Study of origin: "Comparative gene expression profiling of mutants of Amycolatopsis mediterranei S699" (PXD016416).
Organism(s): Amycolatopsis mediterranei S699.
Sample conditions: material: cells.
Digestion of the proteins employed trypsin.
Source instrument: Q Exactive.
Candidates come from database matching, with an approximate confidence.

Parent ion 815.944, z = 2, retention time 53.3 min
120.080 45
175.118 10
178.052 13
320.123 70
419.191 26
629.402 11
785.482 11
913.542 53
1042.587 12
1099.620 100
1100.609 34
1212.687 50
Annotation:
120.080 immonium F
175.118 y1
320.123 b3
419.191 b4
629.402 y5
785.482 y7
913.542 y9
1042.587 y10
1099.620 y11
1212.687 y12
Likeliest peptide: DGFVLGEGAGVVILER (99%)
Elemental formula: C73H119N19O23; Calculated monoisotopic mass: 1629.8726 Da; Share of listed intensity explained: 89%; Bonds covered: 8 of 15; Protein: 3-oxoacyl-(Acyl carrier protein) synthase II (RAM_10670, A0A9R0NTZ9); Neutral mass: 1629.873 Da; Order not shown by the fragments: D1-F3, G8-A9, G10-V11, V12-E15